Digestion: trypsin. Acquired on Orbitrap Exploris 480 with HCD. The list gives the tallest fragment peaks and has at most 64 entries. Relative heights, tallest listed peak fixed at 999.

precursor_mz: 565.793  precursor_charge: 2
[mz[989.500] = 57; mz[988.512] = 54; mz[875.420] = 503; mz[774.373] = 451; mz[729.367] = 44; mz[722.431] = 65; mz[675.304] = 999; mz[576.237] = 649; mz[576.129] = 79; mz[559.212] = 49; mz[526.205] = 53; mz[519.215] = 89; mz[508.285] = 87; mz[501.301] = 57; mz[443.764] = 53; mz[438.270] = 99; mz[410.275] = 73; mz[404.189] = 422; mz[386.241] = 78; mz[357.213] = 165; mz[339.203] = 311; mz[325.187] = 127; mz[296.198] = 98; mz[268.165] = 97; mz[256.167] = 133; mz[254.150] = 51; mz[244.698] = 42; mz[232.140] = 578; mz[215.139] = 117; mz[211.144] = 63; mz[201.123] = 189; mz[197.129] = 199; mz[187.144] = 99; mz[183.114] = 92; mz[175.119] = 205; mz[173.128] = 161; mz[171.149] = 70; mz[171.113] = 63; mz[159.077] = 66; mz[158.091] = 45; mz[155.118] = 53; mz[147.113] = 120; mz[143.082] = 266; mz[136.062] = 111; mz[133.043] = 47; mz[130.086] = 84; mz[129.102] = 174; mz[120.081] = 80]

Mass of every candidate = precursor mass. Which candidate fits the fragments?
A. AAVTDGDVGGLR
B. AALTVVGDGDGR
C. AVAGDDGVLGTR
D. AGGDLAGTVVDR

B
How many b and y ions match? 3 for A, 12 for B, 2 for C and 1 for D.

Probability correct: 0.99
Marked peaks: b2 (143.082); y1-NH3 (158.091); TV-CO internal (173.128); y1 (175.119); TV-H2O internal (183.114); LT-CO internal (187.144); LT-H2O internal (197.129); TV internal (201.123); LT internal (215.139); y2 (232.140); b3 (256.167); b4-H2O (339.203); b4 (357.213); y4 (404.189); b5-H2O (438.270); y5 (519.215); y6-NH3 (559.212); y6 (576.237); y7 (675.304); y8 (774.373); y9 (875.420); y10 (988.512)